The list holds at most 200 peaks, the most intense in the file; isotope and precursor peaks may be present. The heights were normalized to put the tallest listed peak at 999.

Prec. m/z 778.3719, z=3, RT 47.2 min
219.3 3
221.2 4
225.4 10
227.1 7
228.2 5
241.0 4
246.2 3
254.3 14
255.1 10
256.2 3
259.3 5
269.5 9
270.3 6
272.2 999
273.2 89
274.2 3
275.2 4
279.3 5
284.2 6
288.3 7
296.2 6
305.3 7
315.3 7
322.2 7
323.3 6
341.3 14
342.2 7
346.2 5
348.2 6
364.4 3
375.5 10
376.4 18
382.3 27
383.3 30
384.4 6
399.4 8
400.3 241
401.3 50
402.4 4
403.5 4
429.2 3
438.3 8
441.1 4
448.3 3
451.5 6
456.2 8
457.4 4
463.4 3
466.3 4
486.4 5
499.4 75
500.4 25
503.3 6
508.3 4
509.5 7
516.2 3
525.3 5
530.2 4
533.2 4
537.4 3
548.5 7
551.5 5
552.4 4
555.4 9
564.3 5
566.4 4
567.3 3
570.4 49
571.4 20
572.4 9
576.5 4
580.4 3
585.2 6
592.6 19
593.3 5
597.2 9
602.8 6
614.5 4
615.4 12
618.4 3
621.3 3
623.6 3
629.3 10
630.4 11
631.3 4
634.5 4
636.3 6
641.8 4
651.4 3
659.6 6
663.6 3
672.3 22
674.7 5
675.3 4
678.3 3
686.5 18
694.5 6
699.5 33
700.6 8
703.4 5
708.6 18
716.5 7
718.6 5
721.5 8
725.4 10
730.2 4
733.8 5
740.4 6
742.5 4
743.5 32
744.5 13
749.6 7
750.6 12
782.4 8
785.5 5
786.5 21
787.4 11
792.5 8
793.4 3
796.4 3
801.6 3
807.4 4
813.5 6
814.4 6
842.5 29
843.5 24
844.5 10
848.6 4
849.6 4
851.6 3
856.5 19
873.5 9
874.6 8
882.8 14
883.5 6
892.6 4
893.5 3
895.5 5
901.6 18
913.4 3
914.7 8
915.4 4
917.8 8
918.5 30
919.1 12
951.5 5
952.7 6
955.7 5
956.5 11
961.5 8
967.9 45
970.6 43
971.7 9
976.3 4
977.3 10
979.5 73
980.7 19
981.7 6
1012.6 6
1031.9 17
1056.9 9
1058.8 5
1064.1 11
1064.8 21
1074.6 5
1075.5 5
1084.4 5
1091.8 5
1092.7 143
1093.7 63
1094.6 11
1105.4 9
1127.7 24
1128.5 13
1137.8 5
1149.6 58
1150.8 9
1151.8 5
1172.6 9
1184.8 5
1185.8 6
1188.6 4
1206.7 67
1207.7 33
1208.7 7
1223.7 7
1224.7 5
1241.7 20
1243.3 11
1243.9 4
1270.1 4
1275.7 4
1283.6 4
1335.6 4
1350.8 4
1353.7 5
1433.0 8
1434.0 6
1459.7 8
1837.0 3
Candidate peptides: {"(+304.21)-ASEEEEIGGPEDSEAVQPR": "high"}
Modified residues: an iTRAQ 8-plex tag on the N-terminus | Molecular formula: C89[13C]7H153N26[15N]O40 | Calculated monoisotopic mass: 2332.0973 Da | Error: -1.5 ppm | Share of listed intensity explained: 59% | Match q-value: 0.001 | Neutral mass: 2332.094 Da | Order taken from the database: A1-I7, P10-D12, P18-R19
Annotated peaks:
272.2  y2
382.3  y3-H2O
383.3  y3-NH3
384.4  y3-NH3 13C
400.3  y3
401.3  y3 13C
499.4  y4
500.4  y4 13C
570.4  y5
571.4  y5 13C
699.5  y6
700.6  y6 13C
786.5  y7
787.4  y7 13C
967.9  b16^2+
970.6  y18-H2O^2+
1092.7  b7
1093.7  b7 13C
1127.7  y10
1149.6  b8
1206.7  b9
1207.7  b9 13C

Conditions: Source species: Rattus rattus. Sample details: material: INS-1E insulinoma cells; strain: INS-1E. Protease: trypsin. Instrument = LTQ Orbitrap Velos; fragmentation = CID. Low-resolution MS/MS; allow 0.5 m/z on fragment masses.